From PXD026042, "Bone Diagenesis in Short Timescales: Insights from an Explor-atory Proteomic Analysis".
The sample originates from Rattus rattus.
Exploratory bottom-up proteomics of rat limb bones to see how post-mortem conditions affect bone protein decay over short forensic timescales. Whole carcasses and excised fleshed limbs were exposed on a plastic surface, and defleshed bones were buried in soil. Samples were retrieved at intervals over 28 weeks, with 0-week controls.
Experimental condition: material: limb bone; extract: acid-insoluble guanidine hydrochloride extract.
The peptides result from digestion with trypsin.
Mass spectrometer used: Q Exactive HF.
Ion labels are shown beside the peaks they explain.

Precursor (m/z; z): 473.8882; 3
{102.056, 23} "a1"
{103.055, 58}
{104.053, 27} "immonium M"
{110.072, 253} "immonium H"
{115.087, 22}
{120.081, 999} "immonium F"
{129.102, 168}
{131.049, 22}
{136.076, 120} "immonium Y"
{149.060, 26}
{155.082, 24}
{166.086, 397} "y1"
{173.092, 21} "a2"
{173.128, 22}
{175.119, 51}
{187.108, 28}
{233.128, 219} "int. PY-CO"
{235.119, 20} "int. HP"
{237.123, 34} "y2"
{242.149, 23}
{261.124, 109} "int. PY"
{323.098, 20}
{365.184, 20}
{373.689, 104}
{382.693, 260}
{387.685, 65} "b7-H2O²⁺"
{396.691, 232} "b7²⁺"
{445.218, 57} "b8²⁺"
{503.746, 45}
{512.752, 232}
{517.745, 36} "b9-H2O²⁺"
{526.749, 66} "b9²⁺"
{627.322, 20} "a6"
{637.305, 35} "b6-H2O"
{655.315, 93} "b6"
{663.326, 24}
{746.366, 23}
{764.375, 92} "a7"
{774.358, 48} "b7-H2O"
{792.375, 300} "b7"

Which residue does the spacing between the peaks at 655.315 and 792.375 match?
The peaks are 137.060 apart, matching histidine (H) with residue mass 137.059.

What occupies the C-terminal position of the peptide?
F = phenylalanine.

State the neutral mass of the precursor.
1418.643 Da, obtained as 3 × (m/z − 1.00728).

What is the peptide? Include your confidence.
EARPNSHPYMAF
Probability correct: 0.99

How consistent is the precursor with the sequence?
The theoretical value, m/z 473.8873, yields a relative error of +1.9 ppm.

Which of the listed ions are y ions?
y1 and y2.

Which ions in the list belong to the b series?
b6, b7, b8 and b9.